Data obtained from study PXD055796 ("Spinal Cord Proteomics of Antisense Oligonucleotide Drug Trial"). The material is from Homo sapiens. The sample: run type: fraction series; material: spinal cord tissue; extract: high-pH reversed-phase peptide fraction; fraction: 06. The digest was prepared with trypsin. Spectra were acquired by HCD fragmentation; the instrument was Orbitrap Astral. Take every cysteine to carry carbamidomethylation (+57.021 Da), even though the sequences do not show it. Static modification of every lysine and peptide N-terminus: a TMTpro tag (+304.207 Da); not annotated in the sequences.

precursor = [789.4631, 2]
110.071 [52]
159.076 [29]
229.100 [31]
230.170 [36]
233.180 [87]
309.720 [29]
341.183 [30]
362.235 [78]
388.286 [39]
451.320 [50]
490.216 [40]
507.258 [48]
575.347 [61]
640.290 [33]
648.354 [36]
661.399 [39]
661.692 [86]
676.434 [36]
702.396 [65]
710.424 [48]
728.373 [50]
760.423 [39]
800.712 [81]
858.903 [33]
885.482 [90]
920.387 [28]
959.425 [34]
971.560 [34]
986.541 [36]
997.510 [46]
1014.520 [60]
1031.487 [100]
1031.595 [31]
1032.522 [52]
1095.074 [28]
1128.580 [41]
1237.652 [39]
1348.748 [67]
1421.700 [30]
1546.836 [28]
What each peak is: 362.235 b_1 | 451.320 y_1 | 575.347 b_3 | 885.482 b_5 | 986.541 y_5-NH3 | 1014.520 b_6
Candidate peptides:
#1 GVNYFEIK (0.98)
Molecular formula: C62[13C]14H118N12[15N]4O19
Theoretical neutral mass: 1576.9110 Da
Precursor error: +0.4 ppm
Intensity explained: 20%
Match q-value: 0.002
Protein's organism: Homo sapiens
Neutral mass: 1576.912 Da
Order not fixed by the main ion series: V2-N3, Y4-F5